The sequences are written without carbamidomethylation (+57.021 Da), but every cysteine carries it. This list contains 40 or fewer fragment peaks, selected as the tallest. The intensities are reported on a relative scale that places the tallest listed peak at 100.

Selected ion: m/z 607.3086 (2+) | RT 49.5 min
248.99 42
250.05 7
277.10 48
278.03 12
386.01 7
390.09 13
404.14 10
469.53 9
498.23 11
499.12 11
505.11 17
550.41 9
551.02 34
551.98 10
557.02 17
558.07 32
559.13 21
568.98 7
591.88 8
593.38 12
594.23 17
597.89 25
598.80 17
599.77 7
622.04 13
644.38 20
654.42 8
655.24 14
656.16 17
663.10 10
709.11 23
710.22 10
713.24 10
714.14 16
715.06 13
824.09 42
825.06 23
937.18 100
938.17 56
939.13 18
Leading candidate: LYLDSAFEQK - very high, 99%
Error: -0.0 ppm | Intensity explained: 62% | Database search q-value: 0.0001 | Neutral mass: 1212.603 Da | Order not fixed by the main ion series: L1-Y2, E8-K10
Peak annotations:
248.99,a2
277.10,b2
386.01,y3-H2O
390.09,b3
404.14,y3
505.11,b4
551.02,y4
551.98,y4 M+1
591.88,b5
597.89,precursor-H2O^2
622.04,y5
663.10,b6
709.11,y6
710.22,y6 M+1
824.09,y7
825.06,y7 M+1
937.18,y8
938.17,y8 M+1

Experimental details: Untargeted LC-MS runs of samples labelled Opuntia (prickly pear cactus), in two groups coded E and EndoR that were acquired on different occasions. Proteins were subjected to digestion with trypsin. The peptide ions were fragmented by CID. Low-resolution MS/MS; allow 0.5 m/z on fragment masses.